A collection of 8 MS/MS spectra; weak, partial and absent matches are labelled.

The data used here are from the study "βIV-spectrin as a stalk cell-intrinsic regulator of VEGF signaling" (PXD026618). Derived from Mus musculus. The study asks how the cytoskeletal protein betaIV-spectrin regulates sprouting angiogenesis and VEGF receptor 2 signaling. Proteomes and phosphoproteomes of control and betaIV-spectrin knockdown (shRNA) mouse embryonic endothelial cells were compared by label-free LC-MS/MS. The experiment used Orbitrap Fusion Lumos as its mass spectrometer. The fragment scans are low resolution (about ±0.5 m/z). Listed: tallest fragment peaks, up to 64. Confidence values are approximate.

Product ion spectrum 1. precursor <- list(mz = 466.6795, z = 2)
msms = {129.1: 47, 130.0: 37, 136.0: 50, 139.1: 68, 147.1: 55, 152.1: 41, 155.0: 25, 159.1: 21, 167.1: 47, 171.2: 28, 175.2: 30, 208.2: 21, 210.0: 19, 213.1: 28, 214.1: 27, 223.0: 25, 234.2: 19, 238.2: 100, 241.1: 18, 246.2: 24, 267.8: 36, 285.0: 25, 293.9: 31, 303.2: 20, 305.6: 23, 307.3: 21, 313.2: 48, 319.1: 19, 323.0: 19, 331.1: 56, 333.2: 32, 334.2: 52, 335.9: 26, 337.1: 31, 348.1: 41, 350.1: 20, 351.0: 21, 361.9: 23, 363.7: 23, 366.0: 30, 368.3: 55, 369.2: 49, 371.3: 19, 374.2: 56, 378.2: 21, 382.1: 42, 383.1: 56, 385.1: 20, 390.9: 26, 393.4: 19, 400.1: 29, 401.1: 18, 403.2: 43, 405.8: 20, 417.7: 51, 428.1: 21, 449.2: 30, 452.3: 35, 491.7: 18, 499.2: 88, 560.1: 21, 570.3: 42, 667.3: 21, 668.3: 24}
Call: S[+79.9663]PAVS[+79.9663]PSK (99%)
Molecular formula: C33H59N9O18P2
Measured neutral mass: 931.344 Da
Peaks accounted for:
- y1, 147.1
- y2, 234.2
- y3, 331.1
- y6, 668.3
- b3, 335.9
- y1-18, 129.1
- y4-98, 400.1
- y5-98, 499.2
- y6-98, 570.3
- y7-98, 667.3
- b2-98, 167.1
- b3-98, 238.2
- b4-98, 337.1
- p-98(2+), 417.7

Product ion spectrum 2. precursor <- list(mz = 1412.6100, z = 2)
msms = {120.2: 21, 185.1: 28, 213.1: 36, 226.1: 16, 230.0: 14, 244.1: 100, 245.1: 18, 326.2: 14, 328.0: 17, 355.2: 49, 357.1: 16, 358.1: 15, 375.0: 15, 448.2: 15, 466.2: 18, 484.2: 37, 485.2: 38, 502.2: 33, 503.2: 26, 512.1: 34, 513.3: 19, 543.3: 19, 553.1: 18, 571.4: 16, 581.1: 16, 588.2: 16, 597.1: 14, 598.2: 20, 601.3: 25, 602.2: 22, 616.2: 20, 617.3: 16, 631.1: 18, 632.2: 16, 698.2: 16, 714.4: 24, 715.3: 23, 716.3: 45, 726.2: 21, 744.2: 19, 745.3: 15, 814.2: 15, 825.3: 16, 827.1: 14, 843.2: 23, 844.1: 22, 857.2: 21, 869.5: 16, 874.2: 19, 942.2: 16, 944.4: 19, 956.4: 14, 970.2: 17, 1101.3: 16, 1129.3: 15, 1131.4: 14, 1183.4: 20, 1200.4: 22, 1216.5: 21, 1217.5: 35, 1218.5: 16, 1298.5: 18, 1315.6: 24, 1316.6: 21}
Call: no peptide assigned
Measured neutral mass: 2823.205 Da

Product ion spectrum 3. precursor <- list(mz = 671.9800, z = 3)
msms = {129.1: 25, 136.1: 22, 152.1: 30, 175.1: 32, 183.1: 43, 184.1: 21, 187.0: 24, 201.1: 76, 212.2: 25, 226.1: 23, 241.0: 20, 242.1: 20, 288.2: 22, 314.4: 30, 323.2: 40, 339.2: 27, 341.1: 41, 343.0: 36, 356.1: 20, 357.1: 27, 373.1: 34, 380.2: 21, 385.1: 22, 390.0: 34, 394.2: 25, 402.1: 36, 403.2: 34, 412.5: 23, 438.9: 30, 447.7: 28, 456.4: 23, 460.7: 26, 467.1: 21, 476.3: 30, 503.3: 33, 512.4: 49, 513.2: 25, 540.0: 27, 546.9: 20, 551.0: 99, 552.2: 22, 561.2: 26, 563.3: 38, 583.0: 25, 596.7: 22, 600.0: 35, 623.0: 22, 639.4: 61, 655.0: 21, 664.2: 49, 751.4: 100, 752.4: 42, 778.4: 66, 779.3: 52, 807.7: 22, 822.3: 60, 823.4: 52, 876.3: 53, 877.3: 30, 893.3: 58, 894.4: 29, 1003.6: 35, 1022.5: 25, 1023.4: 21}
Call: GTSRPGT[+79.9663]PSAEAASTSSTLR (85%) / GTSRPGTPS[+79.9663]AEAASTSSTLR (10%)
Localization is not certain.
Molecular formula: C77H133N26O35P
Measured neutral mass: 2012.918 Da
Peaks accounted for for the leading candidate:
- y1, 175.1
- y2, 288.2
- y4, 476.3
- y5, 563.3
- y6, 664.2
- y7, 751.4
- y8, 822.3
- y9, 893.3
- y10, 1022.5
- b4, 402.1
- b11(2+), 561.2
- b12(2+), 596.7
- b4-17, 385.1
- y7 isotope, 752.4

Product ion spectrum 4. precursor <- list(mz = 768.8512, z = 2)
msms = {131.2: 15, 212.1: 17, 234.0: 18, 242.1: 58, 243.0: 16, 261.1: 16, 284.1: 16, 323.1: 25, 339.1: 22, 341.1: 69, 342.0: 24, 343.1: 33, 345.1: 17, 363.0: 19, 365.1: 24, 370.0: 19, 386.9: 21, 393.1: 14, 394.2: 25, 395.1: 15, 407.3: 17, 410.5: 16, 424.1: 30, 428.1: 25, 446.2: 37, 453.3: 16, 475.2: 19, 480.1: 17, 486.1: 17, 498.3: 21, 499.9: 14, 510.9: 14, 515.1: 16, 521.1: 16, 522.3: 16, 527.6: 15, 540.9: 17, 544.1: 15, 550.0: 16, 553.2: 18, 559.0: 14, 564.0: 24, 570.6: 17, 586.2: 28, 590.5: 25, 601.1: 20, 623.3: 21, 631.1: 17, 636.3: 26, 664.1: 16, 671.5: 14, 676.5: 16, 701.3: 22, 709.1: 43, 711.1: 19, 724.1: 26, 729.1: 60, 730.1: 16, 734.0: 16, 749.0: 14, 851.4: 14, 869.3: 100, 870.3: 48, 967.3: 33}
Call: LQQTVPADAS[+79.9663]PDSK (99%)
Molecular formula: C61H102N17O27P
Measured neutral mass: 1535.688 Da
Peaks accounted for:
- y2, 234.0
- y4, 446.2
- y8, 870.3
- y9, 967.3
- b2, 242.1
- b3, 370.0
- y4-18, 428.1
- y5-98, 515.1
- y6-98, 586.2
- y7-98, 701.3
- y9-98, 869.3
- b4-18, 453.3
- b5-17, 553.2

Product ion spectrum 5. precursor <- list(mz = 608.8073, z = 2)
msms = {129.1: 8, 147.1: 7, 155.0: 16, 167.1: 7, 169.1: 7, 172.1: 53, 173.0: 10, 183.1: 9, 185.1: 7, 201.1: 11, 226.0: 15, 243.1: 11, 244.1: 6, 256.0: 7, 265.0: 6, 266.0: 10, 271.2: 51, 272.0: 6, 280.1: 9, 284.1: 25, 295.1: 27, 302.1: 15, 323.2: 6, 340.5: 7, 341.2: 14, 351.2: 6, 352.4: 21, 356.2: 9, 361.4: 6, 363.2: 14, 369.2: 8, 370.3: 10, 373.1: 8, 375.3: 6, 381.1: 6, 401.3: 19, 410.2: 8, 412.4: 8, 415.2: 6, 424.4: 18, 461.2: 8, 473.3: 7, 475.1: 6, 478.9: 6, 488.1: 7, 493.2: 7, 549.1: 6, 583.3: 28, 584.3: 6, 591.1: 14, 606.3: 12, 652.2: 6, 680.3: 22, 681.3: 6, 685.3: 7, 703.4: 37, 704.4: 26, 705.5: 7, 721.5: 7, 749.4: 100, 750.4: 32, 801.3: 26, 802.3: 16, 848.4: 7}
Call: EATLPPVS[+79.9663]PPK as its M+1 isotope (90%)
Molecular formula: C52H87N12O19P
Measured neutral mass: 1215.600 Da (M+1 peak)
Peaks accounted for:
- y1, 147.1
- y3, 341.2
- y7, 801.3
- y7(2+), 401.3
- b2, 201.1
- b3, 302.1
- b4, 415.2
- y1-18, 129.1
- y3-18, 323.2
- y4-98, 410.2
- y6-98, 606.3
- y7-98, 703.4
- b2-18, 183.1
- b3-18, 284.1
- y7 isotope, 802.3

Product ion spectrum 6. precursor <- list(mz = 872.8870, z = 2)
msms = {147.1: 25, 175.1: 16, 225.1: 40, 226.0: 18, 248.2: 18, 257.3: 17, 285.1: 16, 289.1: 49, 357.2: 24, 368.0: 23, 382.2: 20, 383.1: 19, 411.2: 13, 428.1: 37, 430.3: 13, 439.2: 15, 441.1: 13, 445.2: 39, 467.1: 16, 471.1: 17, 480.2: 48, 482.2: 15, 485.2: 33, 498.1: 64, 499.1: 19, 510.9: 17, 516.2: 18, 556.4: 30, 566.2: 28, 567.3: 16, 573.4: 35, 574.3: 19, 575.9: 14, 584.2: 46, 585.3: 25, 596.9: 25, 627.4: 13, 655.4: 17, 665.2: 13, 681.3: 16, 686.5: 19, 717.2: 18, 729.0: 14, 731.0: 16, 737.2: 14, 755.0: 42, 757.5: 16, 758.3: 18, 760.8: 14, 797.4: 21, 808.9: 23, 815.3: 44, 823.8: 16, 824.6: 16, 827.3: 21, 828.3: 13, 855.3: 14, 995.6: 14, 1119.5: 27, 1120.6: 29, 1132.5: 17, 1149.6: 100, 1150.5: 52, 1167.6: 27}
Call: HSASDPGPAPVVNSSS[+79.9663]R (45%) / HSASDPGPAPVVNSS[+79.9663]SR (25%) / HSASDPGPAPVVNS[+79.9663]SSR (25%)
Localization is not certain.
Measured neutral mass: 1743.759 Da
Peaks accounted for for the leading candidate:
- y1, 175.1
- y4, 516.2
- y6, 729.0
- y11, 1150.5
- y15(2+), 760.8
- b2, 225.1
- b5, 498.1
- y8-98, 827.3
- y10-98, 995.6
- y11-18, 1132.5
- y12-98, 1149.6
- b5-18, 480.2
- b5 isotope, 499.1

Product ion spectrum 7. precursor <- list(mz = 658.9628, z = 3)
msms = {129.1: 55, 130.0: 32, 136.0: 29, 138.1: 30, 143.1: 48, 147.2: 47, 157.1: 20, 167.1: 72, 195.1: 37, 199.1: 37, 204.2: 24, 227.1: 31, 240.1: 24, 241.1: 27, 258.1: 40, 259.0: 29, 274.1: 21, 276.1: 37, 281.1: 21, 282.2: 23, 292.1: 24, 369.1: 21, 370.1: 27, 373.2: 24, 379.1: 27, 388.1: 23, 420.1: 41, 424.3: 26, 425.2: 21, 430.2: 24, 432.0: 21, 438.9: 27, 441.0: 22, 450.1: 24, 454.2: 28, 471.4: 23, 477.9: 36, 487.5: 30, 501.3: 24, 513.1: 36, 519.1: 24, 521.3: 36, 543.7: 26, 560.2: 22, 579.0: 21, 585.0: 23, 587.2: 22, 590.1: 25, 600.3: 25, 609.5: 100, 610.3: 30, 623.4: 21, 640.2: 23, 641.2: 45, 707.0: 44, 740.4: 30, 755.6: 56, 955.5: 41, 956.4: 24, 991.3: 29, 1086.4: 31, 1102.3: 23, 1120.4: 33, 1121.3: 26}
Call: S[+79.9663]NPSPPSAAMGSAVQHSAAK (60%) / SNPS[+79.9663]PPSAAMGSAVQHSAAK (35%)
Localization is not certain.
Measured neutral mass: 1973.867 Da
Peaks accounted for for the leading candidate:
- y1, 147.2
- y5, 513.1
- y6, 641.2
- y7, 740.4
- y10, 955.5
- y11, 1086.4
- y11(2+), 543.7
- y15(2+), 707.0
- y16(2+), 755.6
- b3, 379.1
- y1-18, 129.1
- y6-18, 623.4
- b3-98, 281.1
- b13-18(2+), 609.5
- b2 or b5(2+), 282.2
- y10 isotope, 956.4

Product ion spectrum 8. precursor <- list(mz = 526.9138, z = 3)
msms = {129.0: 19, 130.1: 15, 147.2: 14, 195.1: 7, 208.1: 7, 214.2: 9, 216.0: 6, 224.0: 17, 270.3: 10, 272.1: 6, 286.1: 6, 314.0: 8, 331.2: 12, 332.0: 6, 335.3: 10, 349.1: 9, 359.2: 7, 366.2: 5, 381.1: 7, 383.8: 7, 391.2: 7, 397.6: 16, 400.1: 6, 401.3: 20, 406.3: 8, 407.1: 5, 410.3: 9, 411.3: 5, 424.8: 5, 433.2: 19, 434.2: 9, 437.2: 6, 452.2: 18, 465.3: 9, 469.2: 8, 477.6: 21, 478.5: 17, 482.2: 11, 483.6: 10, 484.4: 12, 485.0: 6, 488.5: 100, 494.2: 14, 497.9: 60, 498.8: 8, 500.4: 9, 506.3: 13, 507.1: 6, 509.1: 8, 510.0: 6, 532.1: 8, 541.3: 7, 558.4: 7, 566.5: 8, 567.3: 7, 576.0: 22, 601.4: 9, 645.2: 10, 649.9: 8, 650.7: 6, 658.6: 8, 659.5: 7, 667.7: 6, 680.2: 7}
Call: RRPESAPAESS[+79.9663]PSK (70%) / RRPESAPAES[+79.9663]SPSK (25%) / RRPESAPAESSPS[+79.9663]K (5%)
Localization is not certain.
Measured neutral mass: 1577.720 Da
Peaks accounted for for the leading candidate:
- y1, 147.2
- y3, 331.2
- y9(2+), 477.6
- b3, 410.3
- b4(2+), 270.3
- b9(2+), 497.9
- b10(2+), 541.3
- y4-98, 400.1
- y5-18, 567.3
- b11-98(2+), 576.0
- a1 or y1-18, 129.0